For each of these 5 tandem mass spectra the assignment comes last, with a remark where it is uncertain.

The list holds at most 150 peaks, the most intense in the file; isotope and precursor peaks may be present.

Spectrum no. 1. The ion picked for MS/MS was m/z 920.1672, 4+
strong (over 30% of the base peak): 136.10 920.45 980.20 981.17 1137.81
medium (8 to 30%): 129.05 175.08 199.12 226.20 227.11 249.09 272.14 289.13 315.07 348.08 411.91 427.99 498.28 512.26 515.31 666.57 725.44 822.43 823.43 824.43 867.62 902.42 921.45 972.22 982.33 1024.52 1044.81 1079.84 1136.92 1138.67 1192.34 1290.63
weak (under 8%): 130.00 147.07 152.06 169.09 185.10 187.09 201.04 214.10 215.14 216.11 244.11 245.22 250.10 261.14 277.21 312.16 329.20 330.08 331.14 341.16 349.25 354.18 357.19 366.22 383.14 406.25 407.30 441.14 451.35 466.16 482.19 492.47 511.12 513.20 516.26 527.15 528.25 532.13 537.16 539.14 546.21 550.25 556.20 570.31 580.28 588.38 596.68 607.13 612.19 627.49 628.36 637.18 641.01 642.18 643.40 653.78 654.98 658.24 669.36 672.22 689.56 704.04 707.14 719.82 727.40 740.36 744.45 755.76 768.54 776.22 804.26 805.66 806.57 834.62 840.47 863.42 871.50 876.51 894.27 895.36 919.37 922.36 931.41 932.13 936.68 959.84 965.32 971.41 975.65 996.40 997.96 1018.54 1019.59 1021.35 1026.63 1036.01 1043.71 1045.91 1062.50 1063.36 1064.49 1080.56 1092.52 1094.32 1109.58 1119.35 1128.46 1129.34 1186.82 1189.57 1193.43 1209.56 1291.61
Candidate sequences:
  KS[Phospho]PSS[Phospho]ESEAENVDAQPQSTVRPEEIPPIPENR - 25%
  KS[Phospho]PS[Phospho]SESEAENVDAQPQSTVRPEEIPPIPENR - 25%
  KSPS[Phospho]S[Phospho]ESEAENVDAQPQSTVRPEEIPPIPENR - 20%
  KS[Phospho]PSSES[Phospho]EAENVDAQPQSTVRPEEIPPIPENR - 10%
Too few site-determining ions to place the modification firmly.
Fragment ions under the best match:
175.08  y1
289.13  y2
515.31  y4
628.36  y5
725.44  y6
822.43  y7
411.91  y7(2+)
1290.63  y11
867.62  y15(2+)
980.20  y17(2+)
1079.84  y19(2+)
1136.92  y20(2+)
776.22  b6
1063.36  b9
1192.34  b10
272.14  y2-17
498.28  y4-17
383.14  b7-98(2+)
894.27  b8-98
965.32  b9-98
516.26  y4 iso1
823.43  y7 iso1
1193.43  b10 iso1
1291.61  y11 iso1

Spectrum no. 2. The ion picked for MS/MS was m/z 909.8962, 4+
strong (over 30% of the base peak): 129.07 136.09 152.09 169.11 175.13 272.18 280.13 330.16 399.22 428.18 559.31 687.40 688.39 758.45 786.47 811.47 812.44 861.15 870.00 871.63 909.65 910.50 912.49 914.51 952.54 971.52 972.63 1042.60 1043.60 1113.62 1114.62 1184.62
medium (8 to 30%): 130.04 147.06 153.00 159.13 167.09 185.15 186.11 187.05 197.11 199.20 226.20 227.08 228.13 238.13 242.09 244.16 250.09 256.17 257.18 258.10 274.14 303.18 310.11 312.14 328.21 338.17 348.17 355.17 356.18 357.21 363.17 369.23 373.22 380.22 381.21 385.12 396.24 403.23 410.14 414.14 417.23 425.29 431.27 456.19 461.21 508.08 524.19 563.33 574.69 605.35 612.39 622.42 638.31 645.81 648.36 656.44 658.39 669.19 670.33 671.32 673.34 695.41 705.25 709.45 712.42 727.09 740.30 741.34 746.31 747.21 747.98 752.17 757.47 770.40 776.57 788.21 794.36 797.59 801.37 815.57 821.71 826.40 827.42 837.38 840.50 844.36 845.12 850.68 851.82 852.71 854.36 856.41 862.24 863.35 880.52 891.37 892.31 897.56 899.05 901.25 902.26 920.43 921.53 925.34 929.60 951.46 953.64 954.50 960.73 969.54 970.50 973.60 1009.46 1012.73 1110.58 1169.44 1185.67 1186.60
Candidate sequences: no peptide assigned

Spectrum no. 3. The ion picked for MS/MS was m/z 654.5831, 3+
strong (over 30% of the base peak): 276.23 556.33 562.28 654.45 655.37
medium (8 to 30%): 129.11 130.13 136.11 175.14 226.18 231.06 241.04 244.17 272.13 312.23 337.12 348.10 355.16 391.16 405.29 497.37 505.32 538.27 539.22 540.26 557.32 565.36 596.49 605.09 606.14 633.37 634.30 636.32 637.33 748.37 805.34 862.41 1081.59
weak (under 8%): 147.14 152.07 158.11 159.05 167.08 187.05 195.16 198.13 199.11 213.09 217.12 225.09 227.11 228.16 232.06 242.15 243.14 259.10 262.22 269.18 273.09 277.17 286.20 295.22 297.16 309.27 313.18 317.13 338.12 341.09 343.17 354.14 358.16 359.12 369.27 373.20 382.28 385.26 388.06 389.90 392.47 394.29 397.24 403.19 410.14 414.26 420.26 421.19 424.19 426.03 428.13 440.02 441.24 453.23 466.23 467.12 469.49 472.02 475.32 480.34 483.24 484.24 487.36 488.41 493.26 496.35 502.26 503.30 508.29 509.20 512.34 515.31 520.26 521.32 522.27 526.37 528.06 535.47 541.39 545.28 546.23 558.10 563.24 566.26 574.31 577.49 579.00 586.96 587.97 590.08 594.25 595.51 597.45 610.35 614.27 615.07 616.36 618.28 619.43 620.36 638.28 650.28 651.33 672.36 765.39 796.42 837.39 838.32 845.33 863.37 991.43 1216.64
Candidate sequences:
  EEENKSS[Phospho]SEGGDAGNDTR - 50%
  EEENKSSS[Phospho]EGGDAGNDTR - 35%
  EEENKS[Phospho]SSEGGDAGNDTR - 15%
Too few site-determining ions to place the modification firmly.
Fragment ions under the best match:
175.14  y1
276.23  y2
391.16  y3
505.32  y4
562.28  y5
633.37  y6
748.37  y7
805.34  y8
862.41  y9
991.43  y10
259.10  b2
388.06  b3
241.04  b2-18
231.06  a2
563.24  y5 iso1
634.30  y6 iso1
863.37  y9 iso1

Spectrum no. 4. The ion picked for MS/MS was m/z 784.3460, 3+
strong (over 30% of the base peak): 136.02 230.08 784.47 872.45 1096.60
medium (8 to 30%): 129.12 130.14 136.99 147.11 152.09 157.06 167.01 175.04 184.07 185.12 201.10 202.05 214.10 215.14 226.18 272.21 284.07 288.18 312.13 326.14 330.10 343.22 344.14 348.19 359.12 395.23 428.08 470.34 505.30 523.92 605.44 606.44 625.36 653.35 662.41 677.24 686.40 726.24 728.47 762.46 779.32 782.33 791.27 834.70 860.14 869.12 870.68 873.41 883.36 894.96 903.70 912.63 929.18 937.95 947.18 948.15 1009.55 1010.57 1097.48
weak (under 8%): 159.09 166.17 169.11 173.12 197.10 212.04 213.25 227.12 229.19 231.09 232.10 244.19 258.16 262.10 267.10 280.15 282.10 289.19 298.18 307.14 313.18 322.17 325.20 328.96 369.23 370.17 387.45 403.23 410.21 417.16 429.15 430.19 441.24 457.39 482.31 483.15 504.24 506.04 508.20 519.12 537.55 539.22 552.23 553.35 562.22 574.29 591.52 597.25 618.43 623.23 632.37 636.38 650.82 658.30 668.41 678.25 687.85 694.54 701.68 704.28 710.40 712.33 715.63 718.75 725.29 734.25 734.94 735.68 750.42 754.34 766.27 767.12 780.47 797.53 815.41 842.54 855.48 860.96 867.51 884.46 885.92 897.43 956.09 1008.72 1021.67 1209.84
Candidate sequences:
  NDLSSS[Phospho]SGSLNLSHGSSSLEHR - 50%
  NDLSS[Phospho]SSGSLNLSHGSSSLEHR - 30%
  NDLSSSS[Phospho]GSLNLSHGSSSLEHR - 10%
Too few site-determining ions to place the modification firmly.
Fragment ions under the best match:
175.04  y1
312.13  y2
441.24  y3
728.47  y6
815.41  y7
872.45  y8
1009.55  y9
505.30  y9(2+)
1096.60  y10
605.44  y11(2+)
662.41  y12(2+)
762.46  y14(2+)
834.70  y16(2+)
230.08  b2
343.22  b3
430.19  b4
869.12  y17-98(2+)
912.63  y18-98(2+)
325.20  b3-18
326.14  b3-17
873.41  y8 iso1
1010.57  y9 iso1
1097.48  y10 iso1

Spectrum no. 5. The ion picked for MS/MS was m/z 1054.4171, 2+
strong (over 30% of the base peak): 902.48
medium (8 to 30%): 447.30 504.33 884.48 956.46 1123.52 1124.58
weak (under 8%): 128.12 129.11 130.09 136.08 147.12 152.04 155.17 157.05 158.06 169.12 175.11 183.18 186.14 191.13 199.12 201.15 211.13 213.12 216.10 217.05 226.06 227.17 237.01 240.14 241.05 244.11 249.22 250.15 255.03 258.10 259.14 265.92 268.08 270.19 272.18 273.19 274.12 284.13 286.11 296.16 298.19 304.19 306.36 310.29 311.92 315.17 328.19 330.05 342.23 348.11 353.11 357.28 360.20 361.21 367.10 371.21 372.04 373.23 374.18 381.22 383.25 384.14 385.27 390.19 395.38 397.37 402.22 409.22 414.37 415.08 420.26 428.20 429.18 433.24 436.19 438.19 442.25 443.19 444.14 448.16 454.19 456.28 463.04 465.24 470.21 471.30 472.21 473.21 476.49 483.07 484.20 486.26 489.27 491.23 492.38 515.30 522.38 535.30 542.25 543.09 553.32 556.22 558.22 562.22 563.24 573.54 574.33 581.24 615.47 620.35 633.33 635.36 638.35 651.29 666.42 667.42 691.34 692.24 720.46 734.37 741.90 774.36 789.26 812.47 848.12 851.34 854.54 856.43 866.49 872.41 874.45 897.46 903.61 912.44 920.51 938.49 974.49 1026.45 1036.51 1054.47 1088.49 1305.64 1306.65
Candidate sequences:
  SSGQESES[Phospho]IPEYTAEEER - 90%
  SSGQES[Phospho]ESIPEYTAEEER - 10%
Too few site-determining ions to place the modification firmly.
Mass error: -3.3 ppm
Fragment ions under the best match:
304.19  y2
433.24  y3
633.33  y5
734.37  y6
897.46  y7
1123.52  y9
360.20  b4
489.27  b5
286.11  y2-18
1305.64  y11-98
774.36  b8-98
147.12  a2
136.08  imm Y
1124.58  y9 iso1
1306.65  y11-98 iso1

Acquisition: The sample was taken from Mus musculus. Mass spectrometer used: Orbitrap Fusion Lumos. Fragment m/z values are accurate only to about 0.5.